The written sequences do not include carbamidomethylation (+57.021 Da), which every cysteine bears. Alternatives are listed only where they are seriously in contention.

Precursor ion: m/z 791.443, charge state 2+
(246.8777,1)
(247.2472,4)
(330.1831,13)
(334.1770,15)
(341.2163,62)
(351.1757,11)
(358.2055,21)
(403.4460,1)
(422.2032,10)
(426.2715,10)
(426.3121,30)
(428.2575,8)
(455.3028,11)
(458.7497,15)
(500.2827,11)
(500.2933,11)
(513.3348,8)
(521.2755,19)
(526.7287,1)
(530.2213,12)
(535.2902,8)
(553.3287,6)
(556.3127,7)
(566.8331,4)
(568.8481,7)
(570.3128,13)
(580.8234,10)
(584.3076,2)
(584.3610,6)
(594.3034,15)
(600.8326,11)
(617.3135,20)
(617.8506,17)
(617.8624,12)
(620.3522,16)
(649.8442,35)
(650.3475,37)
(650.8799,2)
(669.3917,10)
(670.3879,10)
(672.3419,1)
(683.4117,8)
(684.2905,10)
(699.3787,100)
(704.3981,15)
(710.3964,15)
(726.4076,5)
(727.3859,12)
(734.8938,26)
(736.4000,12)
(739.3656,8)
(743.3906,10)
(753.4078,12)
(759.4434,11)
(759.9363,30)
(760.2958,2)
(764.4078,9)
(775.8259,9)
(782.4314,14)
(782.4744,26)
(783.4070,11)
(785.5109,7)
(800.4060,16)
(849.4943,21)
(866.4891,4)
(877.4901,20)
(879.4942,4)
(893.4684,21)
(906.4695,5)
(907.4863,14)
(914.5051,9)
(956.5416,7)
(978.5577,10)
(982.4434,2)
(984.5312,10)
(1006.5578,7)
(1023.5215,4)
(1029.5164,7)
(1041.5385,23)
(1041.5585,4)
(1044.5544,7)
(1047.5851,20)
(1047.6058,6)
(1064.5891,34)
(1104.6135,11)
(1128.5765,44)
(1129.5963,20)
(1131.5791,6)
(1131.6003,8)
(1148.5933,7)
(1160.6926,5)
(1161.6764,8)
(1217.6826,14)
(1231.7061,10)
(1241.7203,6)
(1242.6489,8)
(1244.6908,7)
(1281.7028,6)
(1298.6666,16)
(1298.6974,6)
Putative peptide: IAVGISGAIQHLAGM[+15.9949]K
Confidence: 99%
Close rivals: none
Calculated mass: 1580.8708 Da | Matched intensity: 40% | Cleavages seen: 13 of 15 | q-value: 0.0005 | Source protein: Electron transfer flavoprotein subunit alpha, mitochondrial (ETFA, P13804) | Residues: 276-291 | Taxon: Homo sapiens | Observed mass: 1580.871 Da | Specificity: one end was not made by the enzyme
Ions assigned: b4 341.2163, y3 351.1757, y4-CH4SO 358.2055, y4 422.2032, y10++ 521.2755, y5 535.2902, y13++ 649.8442, y13++ isotope 650.3475, b8 669.3917, y6 672.3419, y14++ 699.3787, y15++ 734.8938, precursor-CH4SO++ 759.4434, precursor-H2O++ 782.4314, b9 782.4744, y7 800.4060, y8-CH4SO 849.4943, y9 984.5312, y10 1041.5585, b11 1047.5851, y11 1128.5765, b12 1160.6926, b13 1231.7061, y13 1298.6974

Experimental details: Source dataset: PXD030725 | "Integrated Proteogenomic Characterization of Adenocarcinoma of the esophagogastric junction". Sample origin: Homo sapiens. The digesting enzyme was trypsin. Recorded on autoflex.